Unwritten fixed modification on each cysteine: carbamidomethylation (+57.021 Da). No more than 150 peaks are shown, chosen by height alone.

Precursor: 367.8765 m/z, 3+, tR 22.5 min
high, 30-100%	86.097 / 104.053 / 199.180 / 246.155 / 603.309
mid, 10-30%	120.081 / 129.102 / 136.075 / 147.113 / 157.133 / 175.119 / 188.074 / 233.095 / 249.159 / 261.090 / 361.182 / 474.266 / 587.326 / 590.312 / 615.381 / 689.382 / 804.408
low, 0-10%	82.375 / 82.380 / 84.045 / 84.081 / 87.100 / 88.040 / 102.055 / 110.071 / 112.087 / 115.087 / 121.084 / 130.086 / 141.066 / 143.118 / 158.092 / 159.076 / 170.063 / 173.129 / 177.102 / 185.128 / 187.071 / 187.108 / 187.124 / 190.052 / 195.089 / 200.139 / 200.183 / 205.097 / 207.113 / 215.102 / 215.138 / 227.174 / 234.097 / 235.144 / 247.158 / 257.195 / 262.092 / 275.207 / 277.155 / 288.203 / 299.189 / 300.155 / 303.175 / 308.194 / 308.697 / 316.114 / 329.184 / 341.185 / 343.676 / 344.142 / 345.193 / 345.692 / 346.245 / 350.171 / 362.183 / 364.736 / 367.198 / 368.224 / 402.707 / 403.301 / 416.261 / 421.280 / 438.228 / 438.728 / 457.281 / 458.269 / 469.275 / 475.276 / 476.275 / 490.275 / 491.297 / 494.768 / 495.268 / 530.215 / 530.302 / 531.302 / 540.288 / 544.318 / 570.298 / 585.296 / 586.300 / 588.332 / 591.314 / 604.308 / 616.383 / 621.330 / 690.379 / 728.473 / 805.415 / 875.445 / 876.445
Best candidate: ILADVDEAKK
Confidence: very strong
Error: -0.1 ppm | Bond coverage: 8 of 9 | Observed mass: 1100.608 Da
Peak labels: imm E-H2O = 84.045, imm K-NH3 = 84.081, imm L/I = 86.097, imm L/I isotope = 87.100, imm D = 88.040, imm E = 102.055, y(1)-H2O = 129.102, y(1)-NH3 = 130.086, y(1) = 147.113, a(2) = 199.180, a(2) isotope = 200.183, b(2) = 227.174, y(2)-H2O = 257.195, y(2) = 275.207, int(LAD) = 300.155, int(DEA) = 316.114, int(EAK) = 329.184, int(VDE) = 344.142, y(6)++ = 345.193, y(6)++ isotope = 345.692, y(3) = 346.245, y(7)++ = 402.707, y(8)++ = 438.228, y(8)++ isotope = 438.728, y(4)-H2O = 457.281, y(9)++ = 494.768, y(9)++ isotope = 495.268, y(5) = 590.312, y(5) isotope = 591.314, y(6) = 689.382, y(6) isotope = 690.379, y(7) = 804.408, y(7) isotope = 805.415, y(8) = 875.445, y(8) isotope = 876.445

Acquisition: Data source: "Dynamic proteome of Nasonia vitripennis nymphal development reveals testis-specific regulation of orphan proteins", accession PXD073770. The sample analysed here came from Nasonia vitripennis. The proteins had been digested by trypsin. MS used: Q Exactive HF.